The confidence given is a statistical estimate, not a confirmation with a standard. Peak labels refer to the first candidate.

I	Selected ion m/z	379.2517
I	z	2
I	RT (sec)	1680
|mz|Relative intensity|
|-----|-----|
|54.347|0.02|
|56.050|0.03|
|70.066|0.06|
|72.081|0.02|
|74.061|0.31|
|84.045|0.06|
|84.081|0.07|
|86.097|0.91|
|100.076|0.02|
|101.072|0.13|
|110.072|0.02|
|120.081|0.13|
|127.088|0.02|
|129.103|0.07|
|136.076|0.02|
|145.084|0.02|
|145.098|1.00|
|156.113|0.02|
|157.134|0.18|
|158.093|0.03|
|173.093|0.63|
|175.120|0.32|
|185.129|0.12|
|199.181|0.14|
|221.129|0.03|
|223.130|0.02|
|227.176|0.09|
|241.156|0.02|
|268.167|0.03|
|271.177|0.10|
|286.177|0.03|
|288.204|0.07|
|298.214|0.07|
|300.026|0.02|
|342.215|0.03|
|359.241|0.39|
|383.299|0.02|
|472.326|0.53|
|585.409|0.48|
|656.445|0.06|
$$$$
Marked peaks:
175.120	y_1 +R
288.204	y_2 +I
359.241	y_3 +A
472.326	y_4 +L
585.409	y_5 +L
656.445	y_6 +A
173.093	b_2 +TA
286.177	b_3 +L
158.093	y_1-NH3
271.177	y_2-NH3
342.215	y_3-NH3
268.167	b_3-H2O
74.061	a_1
145.098	a_2
157.134	internal AL-CO
185.129	internal AL
199.181	internal LL-CO
227.176	internal LL
298.214	internal ALL
86.097	imm. L/I
Possible sequences:
#1 TALLAIR 99%
Molecular formula: C34H64N10O9; Calculated mass: 756.4858 Da; Intensity explained: 87%; Protein match: Ubiquitin-conjugating enzyme E2 1 (SMACR_03927, A0A8S9A346); Residues: 107-113; Protein's organism: Sordaria macrospora

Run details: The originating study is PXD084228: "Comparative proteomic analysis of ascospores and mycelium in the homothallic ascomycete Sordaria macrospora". This sample is of Sordaria macrospora origin. Sample details: genotype: wild type; medium: SWG medium. The enzyme used for digestion was trypsin. Run on Q Exactive HF, fragmented with HCD.